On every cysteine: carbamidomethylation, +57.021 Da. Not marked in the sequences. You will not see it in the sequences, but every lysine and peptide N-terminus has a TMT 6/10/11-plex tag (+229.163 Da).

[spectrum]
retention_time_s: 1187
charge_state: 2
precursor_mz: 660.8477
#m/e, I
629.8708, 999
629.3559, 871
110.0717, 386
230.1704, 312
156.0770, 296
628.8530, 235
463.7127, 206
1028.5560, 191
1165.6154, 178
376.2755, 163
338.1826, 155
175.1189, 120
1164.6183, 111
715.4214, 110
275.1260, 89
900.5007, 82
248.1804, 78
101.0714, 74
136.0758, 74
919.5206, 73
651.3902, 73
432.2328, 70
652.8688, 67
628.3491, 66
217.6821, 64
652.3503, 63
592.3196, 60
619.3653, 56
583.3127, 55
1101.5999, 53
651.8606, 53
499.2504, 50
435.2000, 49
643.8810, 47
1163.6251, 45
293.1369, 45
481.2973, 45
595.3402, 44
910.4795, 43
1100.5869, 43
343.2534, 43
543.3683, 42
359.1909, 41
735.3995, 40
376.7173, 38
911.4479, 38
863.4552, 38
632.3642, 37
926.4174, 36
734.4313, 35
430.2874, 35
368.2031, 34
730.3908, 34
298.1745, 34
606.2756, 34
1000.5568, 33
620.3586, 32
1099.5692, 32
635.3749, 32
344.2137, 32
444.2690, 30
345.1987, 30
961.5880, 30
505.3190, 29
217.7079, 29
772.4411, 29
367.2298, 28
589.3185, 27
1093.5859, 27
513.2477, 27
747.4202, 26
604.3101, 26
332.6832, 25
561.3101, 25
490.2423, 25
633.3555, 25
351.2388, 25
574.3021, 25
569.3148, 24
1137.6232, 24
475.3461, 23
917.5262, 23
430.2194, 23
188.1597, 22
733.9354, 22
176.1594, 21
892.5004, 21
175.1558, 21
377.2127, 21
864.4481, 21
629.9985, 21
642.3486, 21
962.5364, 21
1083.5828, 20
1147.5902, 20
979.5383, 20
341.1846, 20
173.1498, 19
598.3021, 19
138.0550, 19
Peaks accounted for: 156.0770: y1 +H; 293.1369: y2 +H; 606.2756: y5 +GQQ; 343.2534: b1 +L; 430.2874: b2 +S; 543.3683: b3 +I; 715.4214: b5 +GD; 772.4411: b6 +G; 900.5007: b7 +Q; 1028.5560: b8 +Q; 1165.6154: b9 +H; 583.3127: b9^2+; 275.1260: y2-H2O; 574.3021: b9-H2O^2+; 1137.6232: a9; 101.0714: immonium Q; 110.0717: immonium H; 230.1704: cleaved tag
Putative peptide: LSIGDGQQHH
ID confidence: 99%
Monoisotopic mass: 1319.6785 Da; Error: +1.8 ppm; Matched intensity: 27%; Backbone bonds with an ion: 8 of 9; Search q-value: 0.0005; Taxon: Rattus norvegicus; Cleavage: one end was not made by the enzyme

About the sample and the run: Sample source (organism): Rattus norvegicus. Sample details: material: adenohypophysis; multiplexed conditions: negative control and GnRH (gonadorelin) treated. Proteolysis was carried out with trypsin. Measured on Q Exactive HF (HCD).